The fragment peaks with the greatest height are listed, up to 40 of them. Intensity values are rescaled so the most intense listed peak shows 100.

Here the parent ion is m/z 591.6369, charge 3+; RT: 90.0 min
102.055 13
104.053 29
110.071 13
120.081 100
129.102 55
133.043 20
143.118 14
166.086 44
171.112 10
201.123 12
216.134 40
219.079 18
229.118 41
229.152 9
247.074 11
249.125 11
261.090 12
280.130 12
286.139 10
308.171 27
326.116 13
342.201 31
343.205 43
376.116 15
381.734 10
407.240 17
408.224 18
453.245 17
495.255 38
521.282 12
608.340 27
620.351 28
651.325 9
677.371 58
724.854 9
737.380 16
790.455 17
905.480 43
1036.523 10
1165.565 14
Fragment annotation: imm E = 102.055; imm M = 104.053; imm H = 110.071; imm F = 120.081; a2 = 143.118; y1 = 166.086; b2 = 171.112; internal IS = 201.123; internal SK = 216.134; internal DM-CO = 219.079; internal ID = 229.118; internal DM = 247.074; internal ME = 261.090; y2 = 280.130; internal GID = 286.139; b3 = 308.171; internal DME = 376.116; b4 = 407.240; y3 = 408.224; b10²⁺ = 453.245; y4 = 495.255; b6 = 521.282; y5 = 608.340; b7 = 620.351; b8 = 677.371; y14-NH3²⁺ = 724.854; y6 = 737.380; b9 = 790.455; b10 = 905.480; b11 = 1036.523; b12 = 1165.565
Proposed sequence: LGHVGGVGIDMEISKNF 0.99
Elemental formula: C78H125N21O24S
Calculated mass: 1771.8927 Da
Bonds covered: 14 of 16
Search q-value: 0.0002
Order not shown by the fragments: L1-G2

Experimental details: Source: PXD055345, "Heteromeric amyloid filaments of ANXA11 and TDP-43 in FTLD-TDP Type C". Sample from Homo sapiens. The protease used was chymotrypsin. Fragment spectra were generated by HCD and measured on Q Exactive Plus.